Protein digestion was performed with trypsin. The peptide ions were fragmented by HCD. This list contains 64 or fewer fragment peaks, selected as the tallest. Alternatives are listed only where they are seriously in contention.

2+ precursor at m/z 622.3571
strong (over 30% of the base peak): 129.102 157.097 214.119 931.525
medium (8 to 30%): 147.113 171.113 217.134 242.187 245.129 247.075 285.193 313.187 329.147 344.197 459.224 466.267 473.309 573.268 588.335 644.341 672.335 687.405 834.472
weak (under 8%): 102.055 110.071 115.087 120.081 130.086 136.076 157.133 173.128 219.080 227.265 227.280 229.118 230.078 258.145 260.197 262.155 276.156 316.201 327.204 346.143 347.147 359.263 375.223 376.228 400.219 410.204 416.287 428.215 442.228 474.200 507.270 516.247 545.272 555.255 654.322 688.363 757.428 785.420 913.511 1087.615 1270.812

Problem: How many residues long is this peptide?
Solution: 12 residues in total.

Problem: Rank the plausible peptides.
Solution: [+43.0058]-IGVPFVDGGVIK
Posterior probability: 85%

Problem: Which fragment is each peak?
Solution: 120.081 [Imm-F], 129.102 [a1], 130.086 [y1-NH3], 147.113 [y1], 157.097 [b1], 214.119 [b2], 217.134 [int(PF-CO)], 230.078 [int(DGG)], 242.187 [y2-H2O], 245.129 [int(PF)], 260.197 [y2], 285.193 [a3], 313.187 [b3], 327.204 [int(GGVI)], 329.147 [int(VDGG)], 344.197 [int(VPF)], 359.263 [y3], 416.287 [y4], 459.224 [int(PFVD)], 466.267 [y9 2+], 473.309 [y5], 516.247 [int(PFVDG)], 573.268 [int(PFVDGG)], 588.335 [y6], 687.405 [y7], 834.472 [y8], 913.511 [y9-H2O], 931.525 [y9], 1087.615 [y11]

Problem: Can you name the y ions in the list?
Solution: y1, y2, y3, y4, y5, y6, y7, y8, y9 and y11.

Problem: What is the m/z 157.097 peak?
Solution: At m/z 157.097 the ion is b1, which denotes the first residue (I), charge 1+.

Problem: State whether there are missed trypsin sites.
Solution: None were missed.